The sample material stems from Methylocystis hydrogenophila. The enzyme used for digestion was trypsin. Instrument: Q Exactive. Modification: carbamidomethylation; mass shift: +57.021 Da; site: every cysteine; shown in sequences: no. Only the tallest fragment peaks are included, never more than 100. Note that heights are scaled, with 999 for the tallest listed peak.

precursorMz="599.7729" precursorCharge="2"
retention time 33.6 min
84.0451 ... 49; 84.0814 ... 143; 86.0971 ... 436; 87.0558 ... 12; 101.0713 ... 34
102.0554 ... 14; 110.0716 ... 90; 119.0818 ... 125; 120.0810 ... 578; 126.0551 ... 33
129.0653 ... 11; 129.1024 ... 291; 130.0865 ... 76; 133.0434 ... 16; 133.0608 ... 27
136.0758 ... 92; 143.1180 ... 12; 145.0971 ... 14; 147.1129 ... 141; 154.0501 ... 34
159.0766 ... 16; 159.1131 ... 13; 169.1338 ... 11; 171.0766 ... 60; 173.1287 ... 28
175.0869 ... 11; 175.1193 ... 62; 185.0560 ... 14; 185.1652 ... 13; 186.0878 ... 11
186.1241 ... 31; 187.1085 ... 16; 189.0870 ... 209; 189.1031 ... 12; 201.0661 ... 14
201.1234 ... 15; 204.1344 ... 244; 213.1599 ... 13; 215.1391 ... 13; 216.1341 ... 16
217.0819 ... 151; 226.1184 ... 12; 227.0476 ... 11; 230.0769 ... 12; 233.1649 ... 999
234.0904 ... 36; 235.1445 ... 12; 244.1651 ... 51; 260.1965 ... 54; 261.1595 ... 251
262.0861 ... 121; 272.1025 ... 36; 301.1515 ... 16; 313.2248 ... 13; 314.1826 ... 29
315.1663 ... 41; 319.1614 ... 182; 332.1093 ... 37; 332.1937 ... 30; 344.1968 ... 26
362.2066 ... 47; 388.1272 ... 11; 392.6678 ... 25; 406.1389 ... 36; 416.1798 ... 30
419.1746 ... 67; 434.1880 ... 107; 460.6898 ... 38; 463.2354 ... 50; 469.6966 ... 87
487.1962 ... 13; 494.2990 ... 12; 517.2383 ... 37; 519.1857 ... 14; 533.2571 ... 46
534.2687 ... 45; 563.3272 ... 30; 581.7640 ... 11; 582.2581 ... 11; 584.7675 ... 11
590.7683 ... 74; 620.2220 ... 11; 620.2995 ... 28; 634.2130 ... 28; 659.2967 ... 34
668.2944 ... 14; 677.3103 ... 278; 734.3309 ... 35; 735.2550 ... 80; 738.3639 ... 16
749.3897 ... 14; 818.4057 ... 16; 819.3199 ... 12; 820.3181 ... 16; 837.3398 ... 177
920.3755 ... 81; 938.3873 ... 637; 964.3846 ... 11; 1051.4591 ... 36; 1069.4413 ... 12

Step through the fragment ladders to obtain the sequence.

The precursor m/z of 599.7729 at charge 2+ translates to a neutral mass of 1197.531 Da.

In the y series, reading runs from the C-terminus and begins at water plus a proton (19.018):
y1 147.1129: +128.0951 = K
y2 204.1344: +57.0215 = G
y3 319.1614: +115.0270 = D
y4 434.1880: +115.0266 = D
y5 533.2571: +99.0691 = V
y7 677.3103: +144.0532 = perhaps G + S (order unknown)
y8 837.3398: +160.0295 = C(+57.02)
y9 938.3873: +101.0475 = T
Step from the last y ion to MH+: 260.15 = perhaps F + L/I (order unknown)

Start at 1.007 (a proton) and follow the b series from the N-terminus:
b2 261.1595: +260.1522 = perhaps F + L/I (order unknown)
b3 362.2066: +101.0471 = T

Sequence with mass gaps: (260.1522 Da)TC(144.0532 Da)VDDGK.

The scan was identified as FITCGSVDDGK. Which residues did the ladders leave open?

Gap 260.1522 -> FI (260.152)
Gap 144.0532 -> GS (144.053)
Its calculated mass is 1197.534 Da, and the precursor gives 1197.531.

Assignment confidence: 0.99
Fragment ions: imm(K-NH3) (84.08), imm(L/I) (86.10), imm(F) (120.08), y1-H2O (129.10), y1-NH3 (130.09), imm(C(cam)) (133.04), y1 (147.11), y2-H2O (186.12), y2-NH3 (187.11), y2 (204.13), internal IT (215.14), a2 (233.16), internal TC-CO (234.09), b2 (261.16), internal TC (262.09), y3-H2O (301.15), y3 (319.16), b3-H2O (344.20), b3 (362.21), internal TCGS (406.14), y4-H2O (416.18), y8(2+) (419.17), y4 (434.19), y9-H2O(2+) (460.69), y9(2+) (469.70), y10-H2O(2+) (517.24), y5 (533.26), precursor-H2O(2+) (590.77), y7-H2O (659.30), y7 (677.31), y8-NH3 (820.32), y8 (837.34), y9-H2O (920.38), y9 (938.39)